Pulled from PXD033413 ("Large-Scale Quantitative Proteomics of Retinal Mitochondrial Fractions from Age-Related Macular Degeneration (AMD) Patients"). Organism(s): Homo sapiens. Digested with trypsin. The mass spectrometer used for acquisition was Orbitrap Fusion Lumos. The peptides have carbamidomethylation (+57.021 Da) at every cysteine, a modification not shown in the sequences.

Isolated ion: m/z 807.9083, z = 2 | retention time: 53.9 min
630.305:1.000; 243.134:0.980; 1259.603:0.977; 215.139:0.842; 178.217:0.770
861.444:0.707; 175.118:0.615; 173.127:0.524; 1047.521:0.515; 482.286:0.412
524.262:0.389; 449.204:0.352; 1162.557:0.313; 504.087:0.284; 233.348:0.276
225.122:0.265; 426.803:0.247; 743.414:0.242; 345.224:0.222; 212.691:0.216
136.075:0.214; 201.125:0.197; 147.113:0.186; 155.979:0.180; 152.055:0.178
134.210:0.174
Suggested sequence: ELLPDWGGQHHGLR (0.99)
Modifications: none
Formula: C72H107N23O20
Mass error: -2.6 ppm
Cleavages seen: 8 of 13
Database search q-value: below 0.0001
Species: Homo sapiens
Neutral mass: 1613.802 Da
Matched peaks:
630.305 → y11^2
243.134 → b2
1259.603 → y11
215.139 → a2
861.444 → y8
175.118 → y1
1047.521 → y9
482.286 → y4
524.262 → y9^2
1162.557 → y10
225.122 → b2-H2O
345.224 → y3